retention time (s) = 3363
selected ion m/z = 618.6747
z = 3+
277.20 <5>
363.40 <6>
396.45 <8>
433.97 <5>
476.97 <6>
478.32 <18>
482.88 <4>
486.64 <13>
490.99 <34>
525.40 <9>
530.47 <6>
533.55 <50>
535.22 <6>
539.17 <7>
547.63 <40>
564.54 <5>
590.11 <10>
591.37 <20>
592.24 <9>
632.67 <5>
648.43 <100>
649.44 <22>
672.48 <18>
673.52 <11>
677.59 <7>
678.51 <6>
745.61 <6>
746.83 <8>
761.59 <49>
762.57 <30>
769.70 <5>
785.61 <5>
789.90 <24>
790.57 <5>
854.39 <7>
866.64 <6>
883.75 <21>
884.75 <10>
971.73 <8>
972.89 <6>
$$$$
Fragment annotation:
ion	m/z
b_2+	277.20
y_3+	363.40
y_4+	478.32
y_9++	486.64
b_9++	490.99
b_10++	547.63
y_5+	591.37
y_5+ isotope	592.24
b_12++	632.67
y_6+	648.43
y_6+ isotope	649.44
b_6+	672.48
b_14++	746.83
y_7+	761.59
y_7+ isotope	762.57
b_15++ or y_15++	789.90
y_9+	971.73
y_9+ isotope	972.89
Ranked matches:
* FEGKPIPNPLLGLDSTR - confident, 99%
Modified residues: none
Monoisotopic mass: 1853.0047 Da
Precursor error: -1.3 ppm
Backbone bonds with an ion: 9 of 16
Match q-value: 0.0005
Source protein: BerH2-scFv-hpRNase (B0AZK4)
Taxon: Drosophila melanogaster
Order not fixed by the main ion series: F1-E2, G3-I6, P7-N8, S15-R17

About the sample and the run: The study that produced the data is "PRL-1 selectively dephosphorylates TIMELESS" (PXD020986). Sample: Drosophila melanogaster. Experimental condition: strain: S2; material: cells, immunoprecipitated gel band. Enzyme used for proteolysis: trypsin. Acquisition details: instrument LTQ Orbitrap Elite, fragmentation CID. Expect fragment mass errors of up to 0.5 m/z.